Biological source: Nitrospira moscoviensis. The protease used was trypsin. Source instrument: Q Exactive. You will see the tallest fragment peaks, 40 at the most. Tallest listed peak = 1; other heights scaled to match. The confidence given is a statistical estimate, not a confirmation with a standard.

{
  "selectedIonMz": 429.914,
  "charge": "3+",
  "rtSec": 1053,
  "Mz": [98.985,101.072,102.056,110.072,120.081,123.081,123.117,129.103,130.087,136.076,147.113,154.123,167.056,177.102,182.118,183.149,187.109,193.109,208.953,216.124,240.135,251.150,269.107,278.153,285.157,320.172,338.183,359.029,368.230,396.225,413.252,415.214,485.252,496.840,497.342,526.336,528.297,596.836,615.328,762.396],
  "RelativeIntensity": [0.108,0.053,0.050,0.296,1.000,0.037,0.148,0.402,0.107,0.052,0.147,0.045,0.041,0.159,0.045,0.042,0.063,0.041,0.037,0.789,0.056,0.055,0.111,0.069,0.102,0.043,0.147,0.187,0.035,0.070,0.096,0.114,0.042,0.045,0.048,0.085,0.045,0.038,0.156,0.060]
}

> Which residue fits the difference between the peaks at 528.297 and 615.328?
Subtraction gives 87.031, which matches the residue mass of serine (S) (87.032).

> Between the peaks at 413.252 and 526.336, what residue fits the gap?
Here the gap is 113.084, a match for leucine or isoleucine (L/I) with its residue mass of 113.084.

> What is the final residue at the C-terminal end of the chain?
K (lysine).

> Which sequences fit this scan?
KQGVLFSLHMK (almost certain, 99%)

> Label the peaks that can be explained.
120.081: Imm-F, 129.103: y1-H2O, 110.072: Imm-H, 615.328: y5, 338.183: internal-SLH, 147.113: y1, 415.214: y3, 269.107: internal-HM, 130.087: y1-NH3, 285.157: internal-QGV, 413.252: b4, 526.336: b5, 396.225: b4-NH3, 278.153: y2, 762.396: y6, 240.135: b2-NH3, 251.150: internal-LH, 101.072: Imm-Q, 528.297: y4, 320.172: internal-SLH-H2O, 485.252: internal-FSLH

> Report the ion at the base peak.
m/z 120.081 is labelled Imm-F, which refers to the immonium ion of phenylalanine.

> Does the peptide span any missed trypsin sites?
Yes, 1; the enzyme did not cut after K1.

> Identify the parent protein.
Isocitrate dehydrogenase [NADP] (idh, A0A0K2G8E9), residues 246 to 256.

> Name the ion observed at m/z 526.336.
m/z 526.336 represents b5, namely the first 5 residues (KQGVL), charge 1+.